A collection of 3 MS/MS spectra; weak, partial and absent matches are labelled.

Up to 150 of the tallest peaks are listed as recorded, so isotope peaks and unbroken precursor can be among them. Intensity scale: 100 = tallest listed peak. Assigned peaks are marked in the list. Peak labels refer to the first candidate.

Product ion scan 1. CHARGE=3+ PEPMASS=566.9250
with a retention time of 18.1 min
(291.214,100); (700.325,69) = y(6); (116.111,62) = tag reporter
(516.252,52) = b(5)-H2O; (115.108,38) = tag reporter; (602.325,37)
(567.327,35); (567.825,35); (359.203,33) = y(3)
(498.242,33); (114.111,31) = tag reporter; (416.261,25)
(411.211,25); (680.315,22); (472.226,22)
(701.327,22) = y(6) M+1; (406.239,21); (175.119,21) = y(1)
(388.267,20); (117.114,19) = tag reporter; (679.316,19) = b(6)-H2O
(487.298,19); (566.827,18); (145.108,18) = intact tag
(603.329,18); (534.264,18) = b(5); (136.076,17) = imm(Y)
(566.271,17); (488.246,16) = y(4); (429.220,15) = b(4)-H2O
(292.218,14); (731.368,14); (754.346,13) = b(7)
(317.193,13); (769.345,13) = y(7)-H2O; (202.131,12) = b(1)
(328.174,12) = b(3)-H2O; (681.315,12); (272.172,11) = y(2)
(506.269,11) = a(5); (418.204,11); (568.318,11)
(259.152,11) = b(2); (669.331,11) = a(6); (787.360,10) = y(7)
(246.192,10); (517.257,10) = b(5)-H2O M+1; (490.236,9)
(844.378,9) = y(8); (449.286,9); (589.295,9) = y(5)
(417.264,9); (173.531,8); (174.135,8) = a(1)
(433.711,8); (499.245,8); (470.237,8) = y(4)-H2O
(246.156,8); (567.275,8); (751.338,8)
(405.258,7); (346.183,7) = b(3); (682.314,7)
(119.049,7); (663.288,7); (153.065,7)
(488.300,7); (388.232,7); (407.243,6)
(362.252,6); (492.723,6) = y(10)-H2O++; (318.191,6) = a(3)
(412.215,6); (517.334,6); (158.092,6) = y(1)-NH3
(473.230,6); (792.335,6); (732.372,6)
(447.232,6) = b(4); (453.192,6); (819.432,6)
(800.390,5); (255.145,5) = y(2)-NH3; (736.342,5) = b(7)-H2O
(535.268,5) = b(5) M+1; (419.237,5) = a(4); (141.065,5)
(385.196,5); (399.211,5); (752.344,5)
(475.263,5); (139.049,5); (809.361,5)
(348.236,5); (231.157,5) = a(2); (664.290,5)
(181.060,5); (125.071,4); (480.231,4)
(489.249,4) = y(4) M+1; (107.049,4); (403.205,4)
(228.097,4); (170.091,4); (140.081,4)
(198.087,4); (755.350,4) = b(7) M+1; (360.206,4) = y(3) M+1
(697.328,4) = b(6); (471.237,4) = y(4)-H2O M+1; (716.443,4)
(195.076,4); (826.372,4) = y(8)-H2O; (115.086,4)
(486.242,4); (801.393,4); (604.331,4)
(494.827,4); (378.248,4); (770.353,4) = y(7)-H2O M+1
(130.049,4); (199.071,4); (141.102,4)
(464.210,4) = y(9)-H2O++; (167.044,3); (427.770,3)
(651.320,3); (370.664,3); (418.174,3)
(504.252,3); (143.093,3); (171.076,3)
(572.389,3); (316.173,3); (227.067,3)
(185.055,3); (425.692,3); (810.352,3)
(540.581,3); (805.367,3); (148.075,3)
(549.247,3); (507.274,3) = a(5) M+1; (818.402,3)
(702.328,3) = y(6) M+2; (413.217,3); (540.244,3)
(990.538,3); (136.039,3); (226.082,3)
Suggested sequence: [iTRAQ4plex]-GGSTSYGTGSE[Dehydrated]TESPR
Confidence in the match: fair, 80%
Lower-ranked matches: [iTRAQ4plex]-GGSTSYGTGS[Dehydrated]ETESPR (speculative, 5%)

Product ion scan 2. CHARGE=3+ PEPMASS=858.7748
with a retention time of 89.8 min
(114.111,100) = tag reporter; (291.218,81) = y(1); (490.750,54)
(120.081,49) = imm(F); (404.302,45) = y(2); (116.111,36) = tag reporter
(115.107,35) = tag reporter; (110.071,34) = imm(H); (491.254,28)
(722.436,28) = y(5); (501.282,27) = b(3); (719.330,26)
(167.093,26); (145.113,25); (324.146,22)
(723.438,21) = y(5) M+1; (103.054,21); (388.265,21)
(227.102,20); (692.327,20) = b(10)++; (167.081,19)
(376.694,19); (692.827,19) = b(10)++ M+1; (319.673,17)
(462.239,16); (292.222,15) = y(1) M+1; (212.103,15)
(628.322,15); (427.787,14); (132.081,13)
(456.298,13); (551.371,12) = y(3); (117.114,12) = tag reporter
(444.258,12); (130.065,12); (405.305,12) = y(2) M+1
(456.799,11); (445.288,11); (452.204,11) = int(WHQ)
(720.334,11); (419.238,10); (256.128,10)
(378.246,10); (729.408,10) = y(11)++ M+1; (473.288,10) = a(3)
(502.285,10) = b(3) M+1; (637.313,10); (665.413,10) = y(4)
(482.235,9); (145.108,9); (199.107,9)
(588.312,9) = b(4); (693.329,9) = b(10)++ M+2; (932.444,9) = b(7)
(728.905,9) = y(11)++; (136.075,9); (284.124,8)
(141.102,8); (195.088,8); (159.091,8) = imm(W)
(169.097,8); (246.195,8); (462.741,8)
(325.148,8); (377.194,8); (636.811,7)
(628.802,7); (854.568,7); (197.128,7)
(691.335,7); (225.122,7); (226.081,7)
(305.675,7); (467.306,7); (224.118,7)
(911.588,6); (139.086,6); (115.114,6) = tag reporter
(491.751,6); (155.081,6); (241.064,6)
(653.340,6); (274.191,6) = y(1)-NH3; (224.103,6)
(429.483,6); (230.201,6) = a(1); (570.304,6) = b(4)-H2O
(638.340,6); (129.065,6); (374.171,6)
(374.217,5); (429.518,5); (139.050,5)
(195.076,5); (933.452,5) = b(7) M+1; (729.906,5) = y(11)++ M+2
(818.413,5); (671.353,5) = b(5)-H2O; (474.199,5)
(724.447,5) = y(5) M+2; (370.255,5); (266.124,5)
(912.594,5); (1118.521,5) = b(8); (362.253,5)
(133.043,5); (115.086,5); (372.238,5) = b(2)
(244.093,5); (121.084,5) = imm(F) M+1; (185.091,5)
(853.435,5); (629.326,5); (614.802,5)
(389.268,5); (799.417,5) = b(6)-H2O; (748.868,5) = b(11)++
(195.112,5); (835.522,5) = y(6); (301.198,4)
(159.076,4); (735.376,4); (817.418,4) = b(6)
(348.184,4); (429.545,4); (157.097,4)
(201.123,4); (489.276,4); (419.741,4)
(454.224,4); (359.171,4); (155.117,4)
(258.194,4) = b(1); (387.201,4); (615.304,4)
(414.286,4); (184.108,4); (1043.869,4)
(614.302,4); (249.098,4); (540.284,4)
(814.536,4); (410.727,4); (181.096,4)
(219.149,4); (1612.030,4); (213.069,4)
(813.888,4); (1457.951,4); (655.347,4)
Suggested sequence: [iTRAQ4plex]-INESTQN[Deamidated]WHQLENIGNFIK[iTRAQ4plex]
Confidence in the match: good, 95%
Lower-ranked matches: none

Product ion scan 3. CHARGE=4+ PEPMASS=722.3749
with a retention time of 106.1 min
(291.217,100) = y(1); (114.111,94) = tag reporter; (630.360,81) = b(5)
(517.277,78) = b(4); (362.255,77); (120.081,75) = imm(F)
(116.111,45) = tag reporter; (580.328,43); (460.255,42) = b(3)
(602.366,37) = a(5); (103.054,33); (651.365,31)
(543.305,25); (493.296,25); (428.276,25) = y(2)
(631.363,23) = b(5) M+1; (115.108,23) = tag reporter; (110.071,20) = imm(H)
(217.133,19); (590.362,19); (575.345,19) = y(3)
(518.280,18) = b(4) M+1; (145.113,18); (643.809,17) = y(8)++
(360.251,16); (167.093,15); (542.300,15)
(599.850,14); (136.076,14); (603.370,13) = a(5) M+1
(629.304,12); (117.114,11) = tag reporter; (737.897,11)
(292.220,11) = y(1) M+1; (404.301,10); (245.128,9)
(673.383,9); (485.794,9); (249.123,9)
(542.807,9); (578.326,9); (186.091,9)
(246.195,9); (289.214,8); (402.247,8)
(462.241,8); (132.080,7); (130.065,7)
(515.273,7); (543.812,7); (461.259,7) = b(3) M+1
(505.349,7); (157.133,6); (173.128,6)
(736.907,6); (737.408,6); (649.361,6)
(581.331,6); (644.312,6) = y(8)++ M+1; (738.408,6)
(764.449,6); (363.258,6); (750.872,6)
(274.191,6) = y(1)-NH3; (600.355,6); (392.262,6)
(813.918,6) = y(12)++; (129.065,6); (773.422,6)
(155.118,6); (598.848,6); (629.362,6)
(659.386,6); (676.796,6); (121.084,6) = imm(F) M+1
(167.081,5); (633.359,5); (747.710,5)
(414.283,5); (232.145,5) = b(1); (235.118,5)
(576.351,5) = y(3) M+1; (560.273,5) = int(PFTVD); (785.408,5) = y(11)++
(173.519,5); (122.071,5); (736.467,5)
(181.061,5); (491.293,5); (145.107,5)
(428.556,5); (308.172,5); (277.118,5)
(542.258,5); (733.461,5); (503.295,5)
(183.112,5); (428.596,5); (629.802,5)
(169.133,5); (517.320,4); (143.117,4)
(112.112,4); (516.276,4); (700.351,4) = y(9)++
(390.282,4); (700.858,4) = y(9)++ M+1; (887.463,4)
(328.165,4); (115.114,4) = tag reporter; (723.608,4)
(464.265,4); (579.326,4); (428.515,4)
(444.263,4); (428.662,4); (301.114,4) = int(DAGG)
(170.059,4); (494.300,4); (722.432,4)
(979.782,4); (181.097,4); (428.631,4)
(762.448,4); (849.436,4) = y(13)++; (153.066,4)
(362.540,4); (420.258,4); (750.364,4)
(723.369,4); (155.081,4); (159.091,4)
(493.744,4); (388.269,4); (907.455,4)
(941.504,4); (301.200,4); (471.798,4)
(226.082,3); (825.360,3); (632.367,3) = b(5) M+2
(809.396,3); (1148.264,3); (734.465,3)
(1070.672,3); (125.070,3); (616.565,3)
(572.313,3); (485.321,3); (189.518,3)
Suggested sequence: [iTRAQ4plex]-SLDGIPFTVDAGGLIH[Carbamidomethyl]C[Carbamidomethyl]IEDFHK[iTRAQ4plex]
Confidence in the match: tentative, 55%
Lower-ranked matches: [iTRAQ4plex]-SLDGIPFTVDAGGLIHC[Carbamidomethyl]IE[Carbamidomethyl]DFHK[iTRAQ4plex] (speculative, 15%)

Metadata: The biological source of the sample is Homo sapiens. Conditions of this sample: material: brain vessel tissue; groups in itraq mix: control and three intracranial aneurysm subgroups (pooled). Enzymatic digestion was performed using trypsin. Tandem mass spectra were obtained on LTQ Orbitrap by means of HCD fragmentation.